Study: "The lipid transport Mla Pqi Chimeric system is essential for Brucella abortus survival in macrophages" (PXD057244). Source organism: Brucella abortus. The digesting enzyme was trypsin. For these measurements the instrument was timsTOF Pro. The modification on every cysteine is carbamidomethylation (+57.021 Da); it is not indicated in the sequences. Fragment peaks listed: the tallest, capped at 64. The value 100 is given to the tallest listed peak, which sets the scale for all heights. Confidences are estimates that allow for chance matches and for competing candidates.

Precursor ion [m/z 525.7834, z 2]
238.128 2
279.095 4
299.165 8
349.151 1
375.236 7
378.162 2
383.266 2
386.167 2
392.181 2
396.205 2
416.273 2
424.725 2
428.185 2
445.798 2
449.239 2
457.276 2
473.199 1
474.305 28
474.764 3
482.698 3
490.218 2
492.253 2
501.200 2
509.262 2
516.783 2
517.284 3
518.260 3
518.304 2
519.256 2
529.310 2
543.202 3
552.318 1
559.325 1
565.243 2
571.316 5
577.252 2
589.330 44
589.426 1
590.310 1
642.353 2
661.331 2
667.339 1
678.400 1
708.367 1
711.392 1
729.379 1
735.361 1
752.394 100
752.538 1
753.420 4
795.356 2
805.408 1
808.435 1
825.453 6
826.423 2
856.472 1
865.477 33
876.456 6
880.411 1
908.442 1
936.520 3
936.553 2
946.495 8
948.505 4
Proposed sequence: NAIYDVVTR - very high, 99%
Mods: none
Chemical formula: C46H75N13O15
Mass error: +1.6 ppm
Explained intensity: 69%
Backbone bonds with an ion: 7 of 8
Order not shown by the fragments: V7-T8
Peak annotations: 375.236 y(3), 392.181 IYD internal, 424.725 y(7)-NH3 2+, 457.276 y(4)-NH3, 474.305 y(4), 516.783 p-H2O 2+, 517.284 p-H2O 2+ isotope, 571.316 y(5)-H2O, 589.330 y(5), 735.361 y(6)-NH3, 752.394 y(6), 865.477 y(7), 876.456 b(8), 936.520 y(8)